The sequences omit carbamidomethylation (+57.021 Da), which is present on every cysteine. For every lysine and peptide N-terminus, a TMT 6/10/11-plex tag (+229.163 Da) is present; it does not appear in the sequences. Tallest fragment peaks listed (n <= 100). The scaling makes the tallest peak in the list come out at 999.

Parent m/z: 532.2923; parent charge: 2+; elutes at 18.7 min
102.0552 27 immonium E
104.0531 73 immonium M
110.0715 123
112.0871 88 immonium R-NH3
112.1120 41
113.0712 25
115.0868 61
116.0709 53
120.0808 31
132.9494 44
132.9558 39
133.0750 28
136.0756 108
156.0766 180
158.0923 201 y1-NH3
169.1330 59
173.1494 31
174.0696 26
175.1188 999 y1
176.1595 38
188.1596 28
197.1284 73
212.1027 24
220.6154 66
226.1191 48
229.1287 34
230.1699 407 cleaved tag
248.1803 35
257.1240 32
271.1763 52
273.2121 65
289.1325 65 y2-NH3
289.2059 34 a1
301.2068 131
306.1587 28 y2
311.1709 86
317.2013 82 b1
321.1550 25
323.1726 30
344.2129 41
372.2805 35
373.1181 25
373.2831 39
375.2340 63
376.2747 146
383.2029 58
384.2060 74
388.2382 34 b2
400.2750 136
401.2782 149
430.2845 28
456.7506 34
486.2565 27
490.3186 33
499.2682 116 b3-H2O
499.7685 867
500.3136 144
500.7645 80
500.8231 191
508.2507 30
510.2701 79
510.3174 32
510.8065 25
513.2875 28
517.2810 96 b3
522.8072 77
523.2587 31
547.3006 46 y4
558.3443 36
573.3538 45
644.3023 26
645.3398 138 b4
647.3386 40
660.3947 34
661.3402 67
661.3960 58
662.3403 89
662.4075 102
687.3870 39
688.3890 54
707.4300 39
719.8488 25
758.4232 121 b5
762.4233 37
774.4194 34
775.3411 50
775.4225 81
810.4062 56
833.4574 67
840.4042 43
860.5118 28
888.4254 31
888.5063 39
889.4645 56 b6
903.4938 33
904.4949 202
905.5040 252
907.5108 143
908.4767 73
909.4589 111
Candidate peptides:
1. SAEQLMR - 95%
Modifications: only the fixed ones; Theoretical neutral mass: 1062.5695 Da; Share of listed intensity explained: 30%; Bonds covered: 6 of 6; Measured neutral mass: 1062.570 Da; Order not fixed by the main ion series: none

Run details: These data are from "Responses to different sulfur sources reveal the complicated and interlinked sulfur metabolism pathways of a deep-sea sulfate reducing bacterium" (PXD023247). Sample origin: Oceanidesulfovibrio marinus. Recorded for this sample: run type: fraction series; strain: CS1; material: cells. The proteins had been digested by trypsin. For these measurements the instrument was Q Exactive Plus and fragmentation was done by HCD.